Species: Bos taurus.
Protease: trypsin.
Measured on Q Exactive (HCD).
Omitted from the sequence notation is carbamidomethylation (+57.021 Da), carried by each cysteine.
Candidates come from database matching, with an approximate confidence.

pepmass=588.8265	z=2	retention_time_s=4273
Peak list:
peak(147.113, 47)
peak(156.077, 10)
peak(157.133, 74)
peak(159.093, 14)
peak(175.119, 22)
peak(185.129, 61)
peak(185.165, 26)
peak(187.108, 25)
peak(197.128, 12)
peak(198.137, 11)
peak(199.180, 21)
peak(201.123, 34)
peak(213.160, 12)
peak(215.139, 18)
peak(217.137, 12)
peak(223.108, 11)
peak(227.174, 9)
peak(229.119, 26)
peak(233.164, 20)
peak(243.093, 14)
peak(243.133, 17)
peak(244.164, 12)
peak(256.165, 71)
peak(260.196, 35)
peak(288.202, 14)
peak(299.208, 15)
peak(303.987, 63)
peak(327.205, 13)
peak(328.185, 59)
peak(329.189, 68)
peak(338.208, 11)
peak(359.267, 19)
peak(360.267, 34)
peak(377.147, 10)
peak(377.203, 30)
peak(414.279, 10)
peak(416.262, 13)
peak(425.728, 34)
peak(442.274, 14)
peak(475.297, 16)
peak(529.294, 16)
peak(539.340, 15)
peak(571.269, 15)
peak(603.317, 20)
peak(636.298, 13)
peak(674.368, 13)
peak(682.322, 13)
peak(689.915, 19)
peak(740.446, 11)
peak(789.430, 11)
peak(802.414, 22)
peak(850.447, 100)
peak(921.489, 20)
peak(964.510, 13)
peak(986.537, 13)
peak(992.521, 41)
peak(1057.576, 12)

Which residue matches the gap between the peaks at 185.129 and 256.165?
Here the gap is 71.036, a match for alanine (A) with its residue mass of 71.037.

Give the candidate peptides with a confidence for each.
1. AIAAPSCFVLK | high, 99%

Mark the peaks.
147.11 -> y1, 157.13 -> a2, 185.13 -> b2, 256.17 -> b3, 260.20 -> y2, 299.21 -> a4, 327.21 -> b4, 359.27 -> y3, 377.20 -> y6(2+), 425.73 -> y7(2+), 850.45 -> y7, 921.49 -> y8, 992.52 -> y9

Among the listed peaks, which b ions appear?
b2, b3 and b4.

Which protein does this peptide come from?
Glutathione synthetase (GSS, Q5EAC2), residues 354 to 364.